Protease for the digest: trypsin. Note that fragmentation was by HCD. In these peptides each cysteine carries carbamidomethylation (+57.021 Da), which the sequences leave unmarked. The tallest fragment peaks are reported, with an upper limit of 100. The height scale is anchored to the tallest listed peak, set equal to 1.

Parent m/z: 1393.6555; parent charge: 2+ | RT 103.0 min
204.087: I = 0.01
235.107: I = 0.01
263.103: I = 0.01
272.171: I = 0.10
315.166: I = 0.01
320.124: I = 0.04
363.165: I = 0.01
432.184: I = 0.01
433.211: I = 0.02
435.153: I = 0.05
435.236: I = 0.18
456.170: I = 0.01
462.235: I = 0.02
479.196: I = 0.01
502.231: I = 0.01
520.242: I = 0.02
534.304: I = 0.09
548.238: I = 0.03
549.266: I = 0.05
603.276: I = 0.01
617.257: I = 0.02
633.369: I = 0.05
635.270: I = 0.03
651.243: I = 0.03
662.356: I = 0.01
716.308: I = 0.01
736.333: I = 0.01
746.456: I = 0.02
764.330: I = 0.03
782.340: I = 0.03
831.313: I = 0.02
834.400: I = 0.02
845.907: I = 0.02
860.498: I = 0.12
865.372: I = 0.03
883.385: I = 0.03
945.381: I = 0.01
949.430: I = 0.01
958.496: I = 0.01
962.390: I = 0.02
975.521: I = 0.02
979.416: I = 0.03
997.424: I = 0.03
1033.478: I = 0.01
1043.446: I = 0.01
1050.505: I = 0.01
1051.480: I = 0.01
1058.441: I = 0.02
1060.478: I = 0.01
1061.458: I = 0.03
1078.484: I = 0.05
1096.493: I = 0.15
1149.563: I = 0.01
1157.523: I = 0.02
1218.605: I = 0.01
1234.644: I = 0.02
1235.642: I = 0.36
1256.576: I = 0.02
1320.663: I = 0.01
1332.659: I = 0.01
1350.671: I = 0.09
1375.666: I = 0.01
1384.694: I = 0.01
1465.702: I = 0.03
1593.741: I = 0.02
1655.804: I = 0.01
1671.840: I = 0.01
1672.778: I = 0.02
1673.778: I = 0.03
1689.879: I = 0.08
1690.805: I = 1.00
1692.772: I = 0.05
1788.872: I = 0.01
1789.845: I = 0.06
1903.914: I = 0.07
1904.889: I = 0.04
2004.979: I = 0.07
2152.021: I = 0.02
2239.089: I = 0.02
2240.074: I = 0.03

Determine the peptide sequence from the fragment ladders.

The precursor's neutral mass is 2785.296 Da, given m/z 1393.6555 and charge 2+.

y series | from C-terminus | start H2O + H+ (19.018):
y2 272.171: +253.153 = a mass that would fit P + R
y3 435.236: +163.065 = Y
y4 534.304: +99.068 = V
y5 633.369: +99.065 = V
y6 746.456: +113.087 = L/I
y7 860.498: +114.042 = N
y8 975.521: +115.023 = a gap consistent with D
y10 1235.642: +260.121 = a mass that would fit L/I + M(+15.99), or P + Y
y11 1350.671: +115.029 = D
y12 1465.702: +115.031 = D
y13 1593.741: +128.039 = Q
y14 1690.805: +97.064 = P
y16 1903.914: +213.109 = a mass that would fit G + R, or N + V
y17 2004.979: +101.065 = T
y19 2239.089: +234.110 = a mass that would fit A + Y, or F + S, or H + P
Mass difference, last y ion to MH+: 547.21 = a stretch that the mass alone does not identify

b ions, from the N-terminus, starting at a proton (1.007):
b2 263.103: +262.096 = a mass that would fit D + F, or M + M
b3 320.124: +57.021 = G
b4 435.153: +115.029 = D
b5 548.238: +113.085 = L/I
b6 635.270: +87.032 = S
b7 782.340: +147.070 = F
b8 883.385: +101.045 = T
b9 997.424: +114.039 = N
b10 1096.493: +99.069 = V

The steps fix (262.096 Da)GDLSFTNVPQDD(260.121 Da)(115.023 Da)NLVVY(253.153 Da), where a mass stands for residues that they leave open. L = Leu or Ile.

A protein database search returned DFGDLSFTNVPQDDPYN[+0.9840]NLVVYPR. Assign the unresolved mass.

262.096: DF, 262.095 by calculation
260.121: PY, 260.116 by calculation
115.023: N[+0.9840], 115.027 by calculation
253.153: PR, 253.154 by calculation
Whole peptide: calculated 2785.287 Da, measured 2785.296.

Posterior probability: 98%
Peak labels:
a(2) 235.107
b(2) 263.103
y(2) 272.171
int. TNV 315.166
b(3) 320.124
int. FTN 363.165
int. FGDL 433.211
b(4) 435.153
y(3) 435.236
int. PQDD 456.170
int. FTNV 462.235
a(5) 520.242
y(4) 534.304
b(5) 548.238
int. PYN[+0.9840]NL 603.276
b(6)-18 617.257
y(5) 633.369
b(6) 635.270
y(6) 746.456
b(7)-18 764.330
b(7) 782.340
y(14)(2+) 845.907
y(7) 860.498
b(8)-18 865.372
b(8) 883.385
y(8)-17 958.496
y(8) 975.521
b(9)-18 979.416
b(9) 997.424
b(10)-18 1078.484
b(10) 1096.493
y(10)-17 1218.605
y(10) 1235.642
y(11)-18 1332.659
y(11) 1350.671
y(12) 1465.702
y(13) 1593.741
y(14)-18 1672.778
y(14)-17 1673.778
y(14) 1690.805
y(16) 1903.914
y(17) 2004.979
y(18) 2152.021
y(19) 2239.089
y(19) 13C 2240.074